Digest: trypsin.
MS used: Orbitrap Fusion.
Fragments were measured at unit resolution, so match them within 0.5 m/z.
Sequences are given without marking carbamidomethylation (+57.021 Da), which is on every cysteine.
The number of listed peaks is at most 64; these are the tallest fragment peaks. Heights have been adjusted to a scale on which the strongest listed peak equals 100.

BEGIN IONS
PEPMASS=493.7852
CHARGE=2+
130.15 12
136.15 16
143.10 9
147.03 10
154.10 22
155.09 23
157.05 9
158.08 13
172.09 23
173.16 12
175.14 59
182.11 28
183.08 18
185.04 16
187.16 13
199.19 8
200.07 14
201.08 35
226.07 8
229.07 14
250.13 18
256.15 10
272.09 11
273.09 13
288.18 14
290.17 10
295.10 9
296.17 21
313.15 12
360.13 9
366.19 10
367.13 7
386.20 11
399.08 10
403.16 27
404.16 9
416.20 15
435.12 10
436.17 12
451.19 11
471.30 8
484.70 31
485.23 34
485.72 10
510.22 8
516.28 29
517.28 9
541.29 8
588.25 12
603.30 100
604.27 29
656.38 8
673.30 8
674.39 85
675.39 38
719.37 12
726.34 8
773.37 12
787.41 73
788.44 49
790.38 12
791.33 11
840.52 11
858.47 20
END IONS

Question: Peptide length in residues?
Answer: The peptide is 9 residues long.

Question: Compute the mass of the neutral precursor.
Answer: Take the m/z, subtract 1.00728, multiply what remains by 2, and you get 985.556 Da.

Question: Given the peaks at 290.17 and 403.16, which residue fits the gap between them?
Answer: Observed 112.99, residue mass 113.08, matched to leucine or isoleucine (L/I).

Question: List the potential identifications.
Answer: QALASIIDR, confident

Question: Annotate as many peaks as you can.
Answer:
y1-H2O: 157.05
y1-NH3: 158.08
a2: 172.09
y1: 175.14
b2-H2O: 182.11
b2: 200.07
y2-H2O: 272.09
y2-NH3: 273.09
y2: 290.17
b3-H2O: 295.10
b3-NH3: 296.17
b3: 313.15
b4-H2O: 366.19
y3-NH3: 386.20
y3: 403.16
y3 iso1: 404.16
b5: 471.30
p-H2O^2: 485.23
y4: 516.28
y4 iso1: 517.28
y5: 603.30
y5 iso1: 604.27
y6-H2O: 656.38
y6: 674.39
y6 iso1: 675.39
y7: 787.41
y8: 858.47

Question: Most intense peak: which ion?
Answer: m/z 603.30 is labelled y5, which refers to the last 5 residues (SIIDR), charge 1+.

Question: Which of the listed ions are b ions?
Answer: b2, b3 and b5.

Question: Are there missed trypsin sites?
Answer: Count: 0.